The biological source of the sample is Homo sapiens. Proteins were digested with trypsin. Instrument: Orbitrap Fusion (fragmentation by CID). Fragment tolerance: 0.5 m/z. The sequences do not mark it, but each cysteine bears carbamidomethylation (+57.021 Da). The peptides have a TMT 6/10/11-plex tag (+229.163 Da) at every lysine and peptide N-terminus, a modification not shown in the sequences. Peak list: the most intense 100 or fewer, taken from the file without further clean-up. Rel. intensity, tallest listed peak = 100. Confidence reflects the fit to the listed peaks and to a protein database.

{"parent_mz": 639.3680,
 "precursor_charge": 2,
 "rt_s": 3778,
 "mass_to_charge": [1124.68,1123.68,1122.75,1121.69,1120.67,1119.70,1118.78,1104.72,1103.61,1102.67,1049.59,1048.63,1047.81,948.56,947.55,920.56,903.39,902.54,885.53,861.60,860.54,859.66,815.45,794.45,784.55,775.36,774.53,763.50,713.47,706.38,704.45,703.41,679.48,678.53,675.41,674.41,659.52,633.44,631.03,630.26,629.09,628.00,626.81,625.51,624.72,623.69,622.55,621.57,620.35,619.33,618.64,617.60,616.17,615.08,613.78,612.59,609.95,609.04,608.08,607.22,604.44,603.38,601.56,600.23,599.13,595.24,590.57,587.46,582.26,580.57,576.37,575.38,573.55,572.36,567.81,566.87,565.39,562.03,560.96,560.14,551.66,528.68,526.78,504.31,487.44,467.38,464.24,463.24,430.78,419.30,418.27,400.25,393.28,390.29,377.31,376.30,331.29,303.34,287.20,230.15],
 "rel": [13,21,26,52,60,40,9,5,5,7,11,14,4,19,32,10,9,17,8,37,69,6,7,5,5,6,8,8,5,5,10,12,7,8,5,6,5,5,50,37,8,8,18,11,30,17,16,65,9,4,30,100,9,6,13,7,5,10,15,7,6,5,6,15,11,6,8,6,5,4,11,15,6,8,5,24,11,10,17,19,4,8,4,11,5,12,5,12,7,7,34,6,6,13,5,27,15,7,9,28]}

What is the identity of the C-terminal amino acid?
Residue: lysine (K).

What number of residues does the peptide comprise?
8 amino acid residues.

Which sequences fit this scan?
TSPGMAQK
Chance of being right: 0.99
Competing matches: none found

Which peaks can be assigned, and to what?
m/z 303.34: a1
m/z 331.29: b1
m/z 376.30: y1
m/z 377.31: y1 13C
m/z 390.29: a2
m/z 400.25: b2-H2O
m/z 418.27: b2
m/z 419.30: b2 13C
m/z 430.78: y6²⁺
m/z 504.31: y2
m/z 572.36: b4
m/z 575.38: y3
m/z 630.26: precursor-H2O²⁺
m/z 703.41: b5
m/z 706.38: y4
m/z 763.50: y5
m/z 774.53: b6
m/z 860.54: y6
m/z 861.60: y6 13C
m/z 885.53: b7-NH3
m/z 902.54: b7
m/z 903.39: b7 13C
m/z 947.55: y7
m/z 948.56: y7 13C

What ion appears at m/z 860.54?
The peak at m/z 860.54 comes from y6, that is, the last 6 residues (PGMAQK), charge 1+.

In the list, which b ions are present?
b1, b2, b4, b5, b6 and b7.

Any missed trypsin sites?
No.